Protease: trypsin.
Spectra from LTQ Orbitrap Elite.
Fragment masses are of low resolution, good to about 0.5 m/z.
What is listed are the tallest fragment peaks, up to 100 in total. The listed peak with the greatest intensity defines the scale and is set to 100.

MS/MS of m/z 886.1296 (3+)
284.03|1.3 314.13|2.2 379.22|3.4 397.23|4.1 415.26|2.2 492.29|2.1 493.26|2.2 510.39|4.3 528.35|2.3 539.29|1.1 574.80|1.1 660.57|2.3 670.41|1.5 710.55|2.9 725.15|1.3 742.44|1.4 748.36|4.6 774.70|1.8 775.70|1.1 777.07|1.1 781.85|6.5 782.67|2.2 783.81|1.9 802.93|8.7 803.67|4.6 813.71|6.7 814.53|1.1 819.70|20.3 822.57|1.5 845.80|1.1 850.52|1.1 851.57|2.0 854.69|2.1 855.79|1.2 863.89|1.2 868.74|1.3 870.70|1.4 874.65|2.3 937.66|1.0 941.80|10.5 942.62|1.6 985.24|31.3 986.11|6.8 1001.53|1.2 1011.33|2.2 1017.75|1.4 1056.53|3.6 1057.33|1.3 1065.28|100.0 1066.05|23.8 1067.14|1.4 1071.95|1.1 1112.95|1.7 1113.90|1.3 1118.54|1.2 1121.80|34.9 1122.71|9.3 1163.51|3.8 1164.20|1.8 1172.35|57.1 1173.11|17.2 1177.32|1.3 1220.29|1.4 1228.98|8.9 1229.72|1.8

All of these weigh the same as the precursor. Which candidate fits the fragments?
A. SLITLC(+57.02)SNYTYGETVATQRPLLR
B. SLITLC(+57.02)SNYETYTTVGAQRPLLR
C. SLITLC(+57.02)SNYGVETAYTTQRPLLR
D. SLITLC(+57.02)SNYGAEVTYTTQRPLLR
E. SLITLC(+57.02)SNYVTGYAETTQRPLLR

Selected: C, SLITLC(+57.02)SNYGVETAYTTQRPLLR.

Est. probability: 99%
Peak identities:
  1065.28 y18++
  1172.35 y20++
  1121.80 y19++
  985.24 y17++
  819.70 y21+++
  941.80 y16++
  1228.98 y21++
  802.93 y14++
  781.85 y20+++
  748.36 y19+++
  510.39 b5-H2O+
  397.23 b4-H2O+
  528.35 b5+
  415.26 b4+
  314.13 b3+